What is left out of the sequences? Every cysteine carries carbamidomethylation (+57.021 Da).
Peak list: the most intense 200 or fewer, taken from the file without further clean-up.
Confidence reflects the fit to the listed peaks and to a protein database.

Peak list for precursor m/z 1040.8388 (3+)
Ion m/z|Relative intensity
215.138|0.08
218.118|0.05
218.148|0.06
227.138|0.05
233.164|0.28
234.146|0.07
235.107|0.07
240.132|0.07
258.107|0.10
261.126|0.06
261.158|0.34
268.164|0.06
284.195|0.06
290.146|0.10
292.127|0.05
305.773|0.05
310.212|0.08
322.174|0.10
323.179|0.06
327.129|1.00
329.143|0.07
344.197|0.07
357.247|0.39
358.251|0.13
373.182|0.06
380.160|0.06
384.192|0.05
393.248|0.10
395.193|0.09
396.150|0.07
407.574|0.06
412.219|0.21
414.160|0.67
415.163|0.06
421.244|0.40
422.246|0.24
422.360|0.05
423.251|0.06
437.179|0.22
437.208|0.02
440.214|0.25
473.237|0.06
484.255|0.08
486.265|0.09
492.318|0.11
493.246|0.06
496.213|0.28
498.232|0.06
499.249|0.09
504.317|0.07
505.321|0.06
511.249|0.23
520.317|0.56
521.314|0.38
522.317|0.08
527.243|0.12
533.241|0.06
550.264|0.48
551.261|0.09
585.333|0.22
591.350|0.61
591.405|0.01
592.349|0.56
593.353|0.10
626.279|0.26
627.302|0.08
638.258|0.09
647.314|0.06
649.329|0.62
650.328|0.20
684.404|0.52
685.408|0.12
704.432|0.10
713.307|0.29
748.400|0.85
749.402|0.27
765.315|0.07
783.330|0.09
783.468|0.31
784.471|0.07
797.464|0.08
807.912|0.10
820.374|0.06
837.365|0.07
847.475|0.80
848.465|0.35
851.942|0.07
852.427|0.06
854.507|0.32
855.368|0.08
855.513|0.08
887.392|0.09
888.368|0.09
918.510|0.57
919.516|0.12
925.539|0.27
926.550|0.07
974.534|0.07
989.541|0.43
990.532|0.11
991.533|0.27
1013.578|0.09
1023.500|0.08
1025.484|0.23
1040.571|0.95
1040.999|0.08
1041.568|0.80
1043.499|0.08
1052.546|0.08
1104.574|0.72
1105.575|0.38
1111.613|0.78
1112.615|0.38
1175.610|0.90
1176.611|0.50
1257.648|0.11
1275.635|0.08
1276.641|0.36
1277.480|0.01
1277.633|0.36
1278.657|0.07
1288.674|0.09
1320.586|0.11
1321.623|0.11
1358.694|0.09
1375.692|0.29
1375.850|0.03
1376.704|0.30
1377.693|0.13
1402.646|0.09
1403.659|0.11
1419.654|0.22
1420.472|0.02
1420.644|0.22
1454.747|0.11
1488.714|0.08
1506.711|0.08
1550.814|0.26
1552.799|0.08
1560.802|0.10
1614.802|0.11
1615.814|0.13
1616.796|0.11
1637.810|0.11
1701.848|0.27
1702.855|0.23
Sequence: FITASYGM[Oxidation]GVNYVSPNDIADAAVVVLM[Oxidation]DR, 99%
Mods: oxidation on M8 and oxidation on M27; Calculated mass: 3119.4944 Da; Mass error: +0.1 ppm; Explained intensity: 61%; Bonds covered: 17 of 28; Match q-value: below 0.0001; From protein: NAD(P)-binding domain-containing protein (PTTT1_LOCUS31397, A0A8J9SAC1); Location: 207-235; Species: Phaeodactylum tricornutum; Observed mass: 3119.495 Da
Explained peaks: 327.129 -> int PND, 1040.571 -> y10-CH4SO+, 1175.610 -> y11+, 748.400 -> y6+, 847.475 -> y7+, 1041.568 -> y10-CH4SO+ 13C, 1111.613 -> y11-CH4SO+, 1104.574 -> y10+, 414.160 -> int SPND, 649.329 -> y5+, 918.510 -> y8+, 684.404 -> y6-CH4SO+, 1176.611 -> y11+ 13C, 550.264 -> y4+, 989.541 -> y9+, 1112.615 -> y11-CH4SO+ 13C, 1105.575 -> y10+ 13C, 261.158 -> b2+, 854.507 -> y8-CH4SO+, 783.468 -> y7-CH4SO+, 233.164 -> a2+, 925.539 -> y9-CH4SO+, 749.402 -> y6+ 13C, 1701.848 -> y16+, 1550.814 -> y15-CH4SO+, 626.279 -> int PNDIAD, 440.214 -> int PNDI, 1025.484 -> b10-H2O+, 511.249 -> int PNDIA, 1702.855 -> y16+ 13C, 585.333 -> y5-CH4SO+, 437.179 -> y3+, 1419.654 -> b13+, 650.328 -> y5+ 13C, 1615.814 -> y15+ 13C, 919.516 -> y8+ 13C, 685.408 -> y6-CH4SO+ 13C, 1614.802 -> y15+, 1403.659 -> b13-NH3+ 13C, 1320.586 -> b12+, 290.146 -> y2+, 258.107 -> int ADA, 807.912 -> y15++, 887.392 -> b8+, 1288.674 -> y12+, 486.265 -> y9-H2O++, 1402.646 -> b13-NH3+, 1506.711 -> b14+, 855.513 -> y8-CH4SO+ 13C, 1043.499 -> b10+, 329.143 -> int ADAA, 344.197 -> b3-H2O+, 784.471 -> y7-CH4SO+ 13C, 926.550 -> y9-CH4SO+ 13C, 373.182 -> y3-CH4SO+, 415.163 -> int SPND 13C, 533.241 -> y4-NH3+

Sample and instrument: The sample under study is from Phaeodactylum tricornutum. Sample details: material: cells. Cleaved with trypsin. Measured on Q Exactive Plus.